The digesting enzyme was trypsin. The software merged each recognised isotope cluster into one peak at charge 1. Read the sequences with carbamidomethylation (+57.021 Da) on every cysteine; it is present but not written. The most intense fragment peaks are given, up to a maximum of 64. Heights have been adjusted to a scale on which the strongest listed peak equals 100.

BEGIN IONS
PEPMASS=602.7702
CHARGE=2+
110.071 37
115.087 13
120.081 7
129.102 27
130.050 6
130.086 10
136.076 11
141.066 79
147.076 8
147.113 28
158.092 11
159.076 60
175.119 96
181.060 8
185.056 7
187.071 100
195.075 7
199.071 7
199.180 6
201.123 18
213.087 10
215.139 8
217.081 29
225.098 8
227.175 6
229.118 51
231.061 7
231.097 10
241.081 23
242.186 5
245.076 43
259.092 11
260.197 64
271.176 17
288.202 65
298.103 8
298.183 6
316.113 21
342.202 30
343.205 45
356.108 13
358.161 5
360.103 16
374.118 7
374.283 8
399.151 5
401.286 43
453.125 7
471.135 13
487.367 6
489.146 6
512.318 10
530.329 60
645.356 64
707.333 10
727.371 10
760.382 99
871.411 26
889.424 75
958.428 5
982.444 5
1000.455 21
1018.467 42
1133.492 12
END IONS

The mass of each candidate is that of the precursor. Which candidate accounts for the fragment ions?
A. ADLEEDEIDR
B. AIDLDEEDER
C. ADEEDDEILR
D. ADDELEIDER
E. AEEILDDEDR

C

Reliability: confident
Peak identities: 175.119 is y1 +R, 288.202 is y2 +L, 401.286 is y3 +I, 530.329 is y4 +E, 645.356 is y5 +D, 760.382 is y6 +D, 889.424 is y7 +E, 1018.467 is y8 +E, 1133.492 is y9 +D, 187.071 is b2 +AD, 316.113 is b3 +E, 158.092 is y1-NH3, 271.176 is y2-NH3, 512.318 is y4-H2O, 871.411 is y7-H2O, 1000.455 is y8-H2O, 298.103 is b3-H2O, 159.076 is a2, 199.180 is int. IL-CO, 217.081 is int. DE-CO, 227.175 is int. IL, 231.061 is int. DD, 231.097 is int. EE-CO, 241.081 is int. EE-H2O, 245.076 is int. DE, 259.092 is int. EE, 356.108 is int. DEE-H2O, 358.161 is int. DEI, 360.103 is int. EDD, 374.118 is int. DEE, 489.146 is int. DEED